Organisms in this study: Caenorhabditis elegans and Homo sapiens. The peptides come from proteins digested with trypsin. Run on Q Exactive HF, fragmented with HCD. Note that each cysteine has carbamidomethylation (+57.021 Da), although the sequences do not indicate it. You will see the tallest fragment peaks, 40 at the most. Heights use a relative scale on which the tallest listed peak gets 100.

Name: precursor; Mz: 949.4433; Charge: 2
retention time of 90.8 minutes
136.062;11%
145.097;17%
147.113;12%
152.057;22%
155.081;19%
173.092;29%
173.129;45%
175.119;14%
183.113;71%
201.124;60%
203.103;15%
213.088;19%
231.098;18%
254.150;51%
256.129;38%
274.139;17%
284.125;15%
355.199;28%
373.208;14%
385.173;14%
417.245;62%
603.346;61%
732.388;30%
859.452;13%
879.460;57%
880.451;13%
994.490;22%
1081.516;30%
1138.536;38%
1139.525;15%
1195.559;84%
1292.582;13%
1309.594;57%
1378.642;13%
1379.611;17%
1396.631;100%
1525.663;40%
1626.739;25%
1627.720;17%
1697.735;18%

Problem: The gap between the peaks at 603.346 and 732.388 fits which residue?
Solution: Gap of 129.042 observed, consistent with residue mass 129.043 for glutamate (E).

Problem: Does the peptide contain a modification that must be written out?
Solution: Modifications to report: none.

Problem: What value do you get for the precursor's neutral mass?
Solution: It is 1896.872 Da, since (m/z − 1.00728) × 2 gives that value.

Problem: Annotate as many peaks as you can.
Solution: 417.245: y3 +RIE, 603.346: y5 +SV, 732.388: y6 +E, 879.460: y7 +F, 994.490: y8 +D, 1081.516: y9 +S, 1138.536: y10 +G, 1195.559: y11 +G, 1309.594: y12 +N, 1396.631: y13 +S, 1525.663: y14 +E, 201.124: b2 +VT, 373.208: b4 +AT, 1292.582: y12-NH3, 1379.611: y13-NH3, 183.113: b2-H2O, 254.150: b3-H2O, 355.199: b4-H2O, 173.129: a2, 145.097: internal TA-CO, 155.081: internal TA-H2O, 173.092: internal TA, 203.103: internal TE-CO, 213.088: internal TE-H2O, 231.098: internal TE, 256.129: internal TAT-H2O, 274.139: internal TAT

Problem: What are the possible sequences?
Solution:
  VTATESNGGSDFESVRIE: 99%

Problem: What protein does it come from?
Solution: Cystatin domain-containing protein (pugs-8, O18156, Caenorhabditis elegans), residues 103 to 120.

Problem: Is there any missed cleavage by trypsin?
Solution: 1 skipped, after R16.

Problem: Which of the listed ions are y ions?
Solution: y3, y5, y6, y7, y8, y9, y10, y11, y12, y13 and y14.